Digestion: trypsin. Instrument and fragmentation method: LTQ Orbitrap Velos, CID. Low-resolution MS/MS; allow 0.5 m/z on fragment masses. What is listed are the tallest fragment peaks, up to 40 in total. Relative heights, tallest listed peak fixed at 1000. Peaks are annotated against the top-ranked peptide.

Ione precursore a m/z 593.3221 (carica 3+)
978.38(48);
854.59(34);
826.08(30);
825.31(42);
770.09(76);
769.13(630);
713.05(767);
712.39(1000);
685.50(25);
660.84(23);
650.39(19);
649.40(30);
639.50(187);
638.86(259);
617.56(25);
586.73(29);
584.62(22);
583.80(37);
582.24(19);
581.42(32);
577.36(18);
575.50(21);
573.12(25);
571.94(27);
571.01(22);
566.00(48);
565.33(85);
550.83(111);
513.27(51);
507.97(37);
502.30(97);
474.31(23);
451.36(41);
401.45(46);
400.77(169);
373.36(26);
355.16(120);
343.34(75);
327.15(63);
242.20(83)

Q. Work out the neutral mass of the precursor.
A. It is 1776.944 Da, since (m/z − 1.00728) × 3 gives that value.

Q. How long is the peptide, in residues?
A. Length: 16 residues.

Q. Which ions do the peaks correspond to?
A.
| m/z | ion |
|---|---|
| 373.36 | y3 +PTR |
| 685.50 | y6 +PSK |
| 343.34 | y6^2 |
| 400.77 | y7^2 +D |
| 451.36 | y8^2 +T |
| 507.97 | y9^2 +L |
| 565.33 | y10^2 +D |
| 638.86 | y11^2 +F |
| 712.39 | y12^2 +F |
| 769.13 | y13^2 +I |
| 550.83 | y14^3 +L |
| 242.20 | b3 +AGL |
| 502.30 | b5 +IF |
| 649.40 | b6 +F |
| 978.38 | b9 +DLT |
| 639.50 | b12^2 +DPS |
| 474.31 | a5 |
| 355.16 | b4 or y3-18 |

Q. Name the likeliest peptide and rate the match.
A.
#1 AGLIFFDLTDPSKPTR 99%

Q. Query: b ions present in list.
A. b3, b5, b6, b9 and b12.

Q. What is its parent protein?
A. Cutinase (BN1708_000531, A0A0G4LDC1), residues 351 to 366 (not unique: other genes encoding it, 4).

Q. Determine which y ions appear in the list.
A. y3, y6, y7, y8, y9, y10, y11, y12, y13 and y14.